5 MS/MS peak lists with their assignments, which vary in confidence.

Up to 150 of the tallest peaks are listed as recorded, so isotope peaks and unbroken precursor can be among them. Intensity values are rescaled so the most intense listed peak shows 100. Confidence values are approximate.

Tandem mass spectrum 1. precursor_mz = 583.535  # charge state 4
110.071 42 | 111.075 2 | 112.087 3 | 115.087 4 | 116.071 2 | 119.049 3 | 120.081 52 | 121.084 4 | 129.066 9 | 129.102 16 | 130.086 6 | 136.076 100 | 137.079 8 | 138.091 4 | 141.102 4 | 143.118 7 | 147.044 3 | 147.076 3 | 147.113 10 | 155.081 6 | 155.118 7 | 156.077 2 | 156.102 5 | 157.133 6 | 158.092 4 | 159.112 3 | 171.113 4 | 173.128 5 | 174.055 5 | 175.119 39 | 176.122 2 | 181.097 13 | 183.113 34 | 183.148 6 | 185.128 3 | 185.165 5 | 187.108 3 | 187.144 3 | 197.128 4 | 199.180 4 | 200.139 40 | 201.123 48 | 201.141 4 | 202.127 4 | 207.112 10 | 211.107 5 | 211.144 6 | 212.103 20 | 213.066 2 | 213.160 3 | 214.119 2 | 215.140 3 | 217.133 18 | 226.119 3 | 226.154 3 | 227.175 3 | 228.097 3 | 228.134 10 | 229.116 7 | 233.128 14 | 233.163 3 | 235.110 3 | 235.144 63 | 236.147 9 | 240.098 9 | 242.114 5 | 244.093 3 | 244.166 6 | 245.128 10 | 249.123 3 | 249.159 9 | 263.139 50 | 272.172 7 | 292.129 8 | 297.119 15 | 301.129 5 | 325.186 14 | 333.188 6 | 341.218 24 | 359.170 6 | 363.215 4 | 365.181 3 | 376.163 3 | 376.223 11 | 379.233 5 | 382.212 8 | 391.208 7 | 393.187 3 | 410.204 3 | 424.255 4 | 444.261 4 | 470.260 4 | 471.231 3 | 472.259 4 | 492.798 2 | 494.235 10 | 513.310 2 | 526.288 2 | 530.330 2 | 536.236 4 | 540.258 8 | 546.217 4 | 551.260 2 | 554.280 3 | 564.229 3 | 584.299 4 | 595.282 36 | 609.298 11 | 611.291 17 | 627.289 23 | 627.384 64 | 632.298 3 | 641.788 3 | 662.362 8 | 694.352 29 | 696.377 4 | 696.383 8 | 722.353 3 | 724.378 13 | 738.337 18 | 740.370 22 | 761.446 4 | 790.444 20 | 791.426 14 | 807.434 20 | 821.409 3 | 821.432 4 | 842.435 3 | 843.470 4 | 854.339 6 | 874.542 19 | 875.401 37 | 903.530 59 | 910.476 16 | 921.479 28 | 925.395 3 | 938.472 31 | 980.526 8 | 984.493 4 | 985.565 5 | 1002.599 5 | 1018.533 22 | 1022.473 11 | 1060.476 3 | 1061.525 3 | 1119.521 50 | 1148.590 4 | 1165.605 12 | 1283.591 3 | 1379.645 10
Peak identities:
Y immonium	136.076
F immonium	120.081
y9	1119.521
a2	201.123
H immonium	110.071
y1	175.119
y7	875.401
y6	738.337
internal PGVHYG	611.291
y8	1022.473
y5	609.298
y11	1379.645
Y immonium isotope	137.079
internal PGVH	391.208
b2	229.116
y3	333.188
b2-H2O	211.107
a2 isotope	202.127
F immonium isotope	121.084
y1-NH3	158.092
internal HYGL	471.231
y10++	641.788
R-NH3 immonium	112.087
b4-H2O	365.181
y9-H2O++	551.260
H immonium isotope	111.075
y1 isotope	176.122
Leading candidate: EVPGVHYGLPYPFHEFETGR (90%)

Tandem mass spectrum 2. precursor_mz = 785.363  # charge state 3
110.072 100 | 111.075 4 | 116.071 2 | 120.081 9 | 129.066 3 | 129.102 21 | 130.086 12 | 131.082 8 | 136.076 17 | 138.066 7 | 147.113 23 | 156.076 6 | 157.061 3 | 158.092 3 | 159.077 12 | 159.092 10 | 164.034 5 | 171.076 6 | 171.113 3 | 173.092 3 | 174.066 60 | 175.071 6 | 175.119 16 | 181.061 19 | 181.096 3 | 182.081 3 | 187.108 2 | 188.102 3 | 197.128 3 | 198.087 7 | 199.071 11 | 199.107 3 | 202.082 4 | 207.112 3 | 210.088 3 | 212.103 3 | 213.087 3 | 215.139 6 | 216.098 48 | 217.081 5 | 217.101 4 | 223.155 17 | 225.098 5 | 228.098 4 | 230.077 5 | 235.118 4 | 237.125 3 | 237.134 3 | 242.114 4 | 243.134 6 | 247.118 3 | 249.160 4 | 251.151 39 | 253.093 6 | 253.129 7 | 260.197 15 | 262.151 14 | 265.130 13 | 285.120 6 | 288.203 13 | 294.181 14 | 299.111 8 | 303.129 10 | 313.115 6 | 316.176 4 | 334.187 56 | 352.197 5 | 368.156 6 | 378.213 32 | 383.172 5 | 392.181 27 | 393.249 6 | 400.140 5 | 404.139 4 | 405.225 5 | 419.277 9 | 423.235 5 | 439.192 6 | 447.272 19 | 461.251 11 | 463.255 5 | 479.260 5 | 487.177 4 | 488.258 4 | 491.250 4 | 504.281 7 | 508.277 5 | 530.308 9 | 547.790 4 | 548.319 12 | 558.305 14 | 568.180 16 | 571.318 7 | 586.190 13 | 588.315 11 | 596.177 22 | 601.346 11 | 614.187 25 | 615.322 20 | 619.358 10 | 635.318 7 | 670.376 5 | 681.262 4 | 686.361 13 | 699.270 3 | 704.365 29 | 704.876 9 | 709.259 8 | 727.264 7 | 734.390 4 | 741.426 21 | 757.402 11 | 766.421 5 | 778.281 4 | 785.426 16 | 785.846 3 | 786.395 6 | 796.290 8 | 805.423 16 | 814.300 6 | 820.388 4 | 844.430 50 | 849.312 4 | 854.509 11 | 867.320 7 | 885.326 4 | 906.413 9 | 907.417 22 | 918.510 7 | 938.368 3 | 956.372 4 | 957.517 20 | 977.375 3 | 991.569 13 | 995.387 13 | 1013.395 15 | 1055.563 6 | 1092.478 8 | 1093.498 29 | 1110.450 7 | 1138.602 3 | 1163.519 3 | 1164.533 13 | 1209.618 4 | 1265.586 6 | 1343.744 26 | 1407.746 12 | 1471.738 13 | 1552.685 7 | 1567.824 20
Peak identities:
H immonium	110.072
b2	216.098
y7-CH4SO	741.426
Y immonium	136.076
y1	175.119
y7	805.423
y9-CH4SO	991.569
y13	1471.738
y2	288.203
y13-CH4SO	1407.746
b2-NH3	199.071
y8-CH4SO	854.509
b3	303.129
y5-CH4SO	571.318
y8	918.510
b2-H2O	198.087
y5	635.318
y9	1055.563
b3-H2O	285.120
y6	734.390
H immonium isotope	111.075
b2 isotope	217.101
b5-NH3	487.177
a2	188.102
y10-CH4SO	1138.602
y1-NH3	158.092
Leading candidate: SQSSNDTYPTAM[Oxidation]HIAVAM[Oxidation]ELR (90%)

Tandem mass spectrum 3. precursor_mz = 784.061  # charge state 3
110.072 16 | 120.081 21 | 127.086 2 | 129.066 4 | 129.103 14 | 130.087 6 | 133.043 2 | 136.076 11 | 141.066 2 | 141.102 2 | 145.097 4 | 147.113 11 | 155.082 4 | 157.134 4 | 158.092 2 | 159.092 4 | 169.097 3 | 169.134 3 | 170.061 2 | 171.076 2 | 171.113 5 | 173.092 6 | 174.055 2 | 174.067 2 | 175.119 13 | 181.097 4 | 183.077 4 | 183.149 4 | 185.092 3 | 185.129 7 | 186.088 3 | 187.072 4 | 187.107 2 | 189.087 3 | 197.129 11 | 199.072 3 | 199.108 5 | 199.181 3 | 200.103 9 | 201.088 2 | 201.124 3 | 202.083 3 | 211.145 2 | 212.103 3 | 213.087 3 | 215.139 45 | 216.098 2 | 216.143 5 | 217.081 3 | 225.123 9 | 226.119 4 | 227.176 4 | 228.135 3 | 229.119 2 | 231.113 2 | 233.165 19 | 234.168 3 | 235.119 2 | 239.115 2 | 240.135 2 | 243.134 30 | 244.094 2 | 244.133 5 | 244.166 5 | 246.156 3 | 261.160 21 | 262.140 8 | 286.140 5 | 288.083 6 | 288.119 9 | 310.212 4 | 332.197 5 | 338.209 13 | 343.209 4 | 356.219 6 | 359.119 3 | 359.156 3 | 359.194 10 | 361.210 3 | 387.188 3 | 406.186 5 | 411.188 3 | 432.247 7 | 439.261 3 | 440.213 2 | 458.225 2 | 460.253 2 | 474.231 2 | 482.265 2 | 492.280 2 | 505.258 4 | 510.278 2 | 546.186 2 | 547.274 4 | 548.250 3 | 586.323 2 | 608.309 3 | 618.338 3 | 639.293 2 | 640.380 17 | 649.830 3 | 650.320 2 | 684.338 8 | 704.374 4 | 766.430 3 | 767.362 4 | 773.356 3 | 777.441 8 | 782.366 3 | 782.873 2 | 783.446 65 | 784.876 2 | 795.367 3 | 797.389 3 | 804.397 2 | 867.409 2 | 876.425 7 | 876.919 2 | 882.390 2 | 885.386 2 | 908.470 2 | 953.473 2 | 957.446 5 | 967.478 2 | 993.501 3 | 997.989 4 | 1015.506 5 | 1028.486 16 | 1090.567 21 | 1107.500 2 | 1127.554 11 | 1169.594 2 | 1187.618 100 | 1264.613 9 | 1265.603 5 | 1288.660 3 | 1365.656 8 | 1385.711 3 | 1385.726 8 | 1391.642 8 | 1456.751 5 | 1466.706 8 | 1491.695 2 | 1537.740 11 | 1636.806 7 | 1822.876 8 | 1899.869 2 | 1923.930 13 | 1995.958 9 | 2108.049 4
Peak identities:
a2	215.139
b2	243.134
y9	1028.486
H immonium	110.072
y1-H2O	129.103
b3-H2O	338.209
y18	1923.930
y14	1537.740
y10	1127.554
y1	147.113
y11	1264.613
internal TAD	288.119
b2-H2O	225.123
y6	684.338
y13	1466.706
y12	1365.656
y2	262.140
y17	1822.876
y4	432.247
y16++	876.425
y15	1636.806
b3	356.219
y1-NH3	130.087
internal ADV	286.140
a2 isotope	216.143
y8	957.446
y2-H2O	244.133
y5	547.274
y19++	997.989
y20	2108.049
internal TADV	387.188
internal ATAD	359.156
y3	361.210
y16++ isotope	876.919
C(cam) immonium	133.043
Leading candidate: ELLATADVATTHVAC[Carbamidomethyl]LHDAVDK (99%)

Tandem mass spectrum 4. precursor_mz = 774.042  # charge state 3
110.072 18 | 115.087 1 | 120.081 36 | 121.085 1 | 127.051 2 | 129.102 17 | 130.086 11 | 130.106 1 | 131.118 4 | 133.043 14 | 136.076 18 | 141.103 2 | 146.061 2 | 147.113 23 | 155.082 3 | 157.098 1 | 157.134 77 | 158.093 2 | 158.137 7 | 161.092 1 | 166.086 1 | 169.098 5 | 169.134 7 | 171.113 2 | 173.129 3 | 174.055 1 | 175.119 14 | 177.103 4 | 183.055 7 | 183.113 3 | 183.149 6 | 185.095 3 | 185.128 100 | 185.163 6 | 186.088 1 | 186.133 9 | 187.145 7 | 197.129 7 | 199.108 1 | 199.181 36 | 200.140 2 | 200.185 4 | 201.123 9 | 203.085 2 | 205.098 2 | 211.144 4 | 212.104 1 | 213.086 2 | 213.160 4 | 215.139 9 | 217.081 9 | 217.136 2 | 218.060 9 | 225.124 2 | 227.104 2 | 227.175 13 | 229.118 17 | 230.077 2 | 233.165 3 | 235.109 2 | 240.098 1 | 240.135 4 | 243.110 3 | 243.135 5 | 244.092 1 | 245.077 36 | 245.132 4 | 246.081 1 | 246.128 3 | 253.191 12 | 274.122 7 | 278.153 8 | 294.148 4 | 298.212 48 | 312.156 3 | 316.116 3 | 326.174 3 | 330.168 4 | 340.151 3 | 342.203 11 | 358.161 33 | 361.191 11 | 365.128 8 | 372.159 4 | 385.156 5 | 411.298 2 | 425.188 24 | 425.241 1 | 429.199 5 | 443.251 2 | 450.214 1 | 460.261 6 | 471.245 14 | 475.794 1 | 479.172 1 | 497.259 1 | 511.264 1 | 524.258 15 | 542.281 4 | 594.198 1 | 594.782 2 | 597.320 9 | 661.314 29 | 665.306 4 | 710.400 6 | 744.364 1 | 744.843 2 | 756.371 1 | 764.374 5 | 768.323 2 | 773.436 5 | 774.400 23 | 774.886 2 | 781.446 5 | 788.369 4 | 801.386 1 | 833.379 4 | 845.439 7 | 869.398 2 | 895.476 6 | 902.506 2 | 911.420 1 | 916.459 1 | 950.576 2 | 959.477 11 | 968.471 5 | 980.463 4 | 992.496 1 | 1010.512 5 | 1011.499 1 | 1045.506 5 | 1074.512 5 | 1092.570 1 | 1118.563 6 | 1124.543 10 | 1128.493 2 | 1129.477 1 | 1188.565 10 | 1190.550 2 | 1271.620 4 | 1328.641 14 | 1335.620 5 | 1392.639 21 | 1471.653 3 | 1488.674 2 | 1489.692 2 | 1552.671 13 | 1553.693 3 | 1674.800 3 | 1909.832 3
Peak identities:
b2	185.128
a2	157.134
b3	298.212
internal DE	245.077
F immonium	120.081
internal LL-CO	199.181
internal IDE	358.161
y5	661.314
y3	425.188
y1	147.113
y12	1392.639
H immonium	110.072
internal ID	229.118
y1-H2O	129.102
y4	524.258
internal LIDE	471.245
C(cam) immonium	133.043
y12-CH4SO	1328.641
y13	1552.671
internal LL	227.175
y8	959.477
y3-CH4SO	361.191
y1-NH3	130.086
internal LID	342.203
y10	1188.565
b2 isotope	186.133
internal ID-CO	201.123
internal C[Carbamidomethyl]G	218.060
y5-CH4SO	597.320
internal DE-CO	217.081
internal EL-CO	215.139
internal C[Carbamidomethyl]GF	365.128
y2	278.153
y7	845.439
a2 isotope	158.137
internal LC[Carbamidomethyl]	274.122
y4-CH4SO	460.261
y6-CH4SO	710.400
y8-CH4SO	895.476
y9	1074.512
y9-CH4SO	1010.512
y11	1335.620
internal EL	243.135
internal LL-CO isotope	200.185
y14++	833.379
internal GF-CO	177.103
y11-CH4SO	1271.620
internal IDE-H2O	340.151
internal LC[Carbamidomethyl]-CO	246.128
y16	1909.832
y10++	594.782
b4	411.298
internal NA-CO	158.093
internal EL-H2O	225.124
internal GF	205.098
y13-NH3++	768.323
y13-CH4SO	1488.674
internal ND	230.077
F immonium isotope	121.085
internal C[Carbamidomethyl]GFN	479.172
internal DE isotope	246.081
y1-H2O isotope	130.106
y14-CH4SO++	801.386
internal NA	186.088
Leading candidate: ALLIDELC[Carbamidomethyl]GFNDNALHVM[Oxidation]MK (65%); or ALLIDELC[Carbamidomethyl]GFNDNALHVMM[Oxidation]K (35%)

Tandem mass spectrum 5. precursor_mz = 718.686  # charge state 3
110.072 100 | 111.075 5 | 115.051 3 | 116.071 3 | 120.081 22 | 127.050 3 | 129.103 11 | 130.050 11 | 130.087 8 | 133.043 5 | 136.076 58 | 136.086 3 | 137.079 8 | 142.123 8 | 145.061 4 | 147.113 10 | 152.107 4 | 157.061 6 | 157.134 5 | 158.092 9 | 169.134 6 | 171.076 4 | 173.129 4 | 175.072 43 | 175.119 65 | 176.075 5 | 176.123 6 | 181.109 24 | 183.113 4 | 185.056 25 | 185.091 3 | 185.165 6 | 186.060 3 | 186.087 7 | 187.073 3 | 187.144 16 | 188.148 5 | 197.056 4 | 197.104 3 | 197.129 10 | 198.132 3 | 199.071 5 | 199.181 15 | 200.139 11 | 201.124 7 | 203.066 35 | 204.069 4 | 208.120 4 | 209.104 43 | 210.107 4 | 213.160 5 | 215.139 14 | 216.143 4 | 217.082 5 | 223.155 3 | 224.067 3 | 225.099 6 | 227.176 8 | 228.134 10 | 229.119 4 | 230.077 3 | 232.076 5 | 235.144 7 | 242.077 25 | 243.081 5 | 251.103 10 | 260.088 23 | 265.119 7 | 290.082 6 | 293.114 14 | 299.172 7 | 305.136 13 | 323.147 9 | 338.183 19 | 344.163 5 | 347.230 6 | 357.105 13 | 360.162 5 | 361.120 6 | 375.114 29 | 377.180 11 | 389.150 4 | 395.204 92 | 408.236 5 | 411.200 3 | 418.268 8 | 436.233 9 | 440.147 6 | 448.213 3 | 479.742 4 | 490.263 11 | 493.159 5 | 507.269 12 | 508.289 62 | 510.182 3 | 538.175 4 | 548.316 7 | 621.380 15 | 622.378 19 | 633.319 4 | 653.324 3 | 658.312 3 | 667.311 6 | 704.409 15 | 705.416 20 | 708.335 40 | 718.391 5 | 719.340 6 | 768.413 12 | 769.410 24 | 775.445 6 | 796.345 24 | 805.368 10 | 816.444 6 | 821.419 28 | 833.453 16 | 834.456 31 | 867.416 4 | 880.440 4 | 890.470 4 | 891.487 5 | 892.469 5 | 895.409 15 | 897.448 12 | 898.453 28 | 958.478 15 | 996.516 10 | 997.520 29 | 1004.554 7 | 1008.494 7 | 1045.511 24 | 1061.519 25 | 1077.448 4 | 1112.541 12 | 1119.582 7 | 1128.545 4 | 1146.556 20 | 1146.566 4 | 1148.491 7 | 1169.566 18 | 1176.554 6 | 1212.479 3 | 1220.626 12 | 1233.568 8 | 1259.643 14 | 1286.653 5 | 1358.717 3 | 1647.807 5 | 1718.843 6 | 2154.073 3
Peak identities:
H immonium	110.072
y1	175.119
b2	209.104
y6	708.335
y7	821.419
b7	796.345
a2	181.109
y9	1045.511
y10	1146.556
internal SHL	338.183
y8	958.478
b8	895.409
y11	1259.643
b3-H2O	305.136
b5	507.269
y4	490.263
y3	377.180
b4	436.233
b3	323.147
y1-NH3	158.092
b9	1008.494
internal ANI	299.172
internal AC[Carbamidomethyl]E	361.120
y1 isotope	176.123
a4	408.236
C(cam) immonium	133.043
H immonium isotope	111.075
internal C[Carbamidomethyl]EV	389.150
b16-H2O++	880.440
y10-H2O	1128.545
b2 isotope	210.107
y8++	479.742
a8	867.416
b12-H2O++	658.312
b8++	448.213
y12	1358.717
Leading candidate: HANIAC[Carbamidomethyl]EVLTSHLSMLSDR (99%)

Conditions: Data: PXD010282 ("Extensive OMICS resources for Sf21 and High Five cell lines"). Organisms in this study: Spodoptera frugiperda and Trichoplusia ni. Enzymatic digestion was performed using trypsin. Processing: isotope clusters collapsed and converted to charge 1; other peaks left as measured.